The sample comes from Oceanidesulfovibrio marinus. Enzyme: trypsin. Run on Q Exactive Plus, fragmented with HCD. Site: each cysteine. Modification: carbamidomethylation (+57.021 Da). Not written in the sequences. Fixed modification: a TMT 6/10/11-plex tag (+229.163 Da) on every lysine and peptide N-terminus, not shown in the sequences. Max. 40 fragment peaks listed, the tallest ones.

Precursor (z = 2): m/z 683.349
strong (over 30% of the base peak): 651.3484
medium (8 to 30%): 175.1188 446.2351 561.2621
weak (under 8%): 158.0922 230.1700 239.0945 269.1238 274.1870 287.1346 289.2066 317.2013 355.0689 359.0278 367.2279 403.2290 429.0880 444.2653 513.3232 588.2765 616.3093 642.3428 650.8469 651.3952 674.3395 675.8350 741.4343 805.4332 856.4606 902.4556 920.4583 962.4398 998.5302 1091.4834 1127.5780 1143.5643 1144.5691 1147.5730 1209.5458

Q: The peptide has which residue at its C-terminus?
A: R (arginine).

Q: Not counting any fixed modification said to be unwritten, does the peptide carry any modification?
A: Yes, this peptide has oxidation on M2.

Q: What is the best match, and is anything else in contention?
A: SM(ox)LLDDAAER
Estimated confidence: very high, 99%
Other possibilities: n/a

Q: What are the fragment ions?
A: 175.1188: y1, 446.2351: y4, 561.2621: y5, 902.4556: y8, 317.2013: b1, 805.4332: b5, 920.4583: b6, 158.0922: y1-NH3, 287.1346: y2-NH3, 513.3232: b3-CH4SO, 741.4343: b5-CH4SO, 856.4606: b6-CH4SO, 998.5302: b8-CH4SO, 1127.5780: b9-CH4SO, 289.2066: a1, 651.3484: parent-CH4SO^2+, 674.3395: parent-H2O^2+, 230.1700: tag ion

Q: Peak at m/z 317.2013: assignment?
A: The signal at m/z 317.2013 is annotated b1: the first residue (S), charge 1+.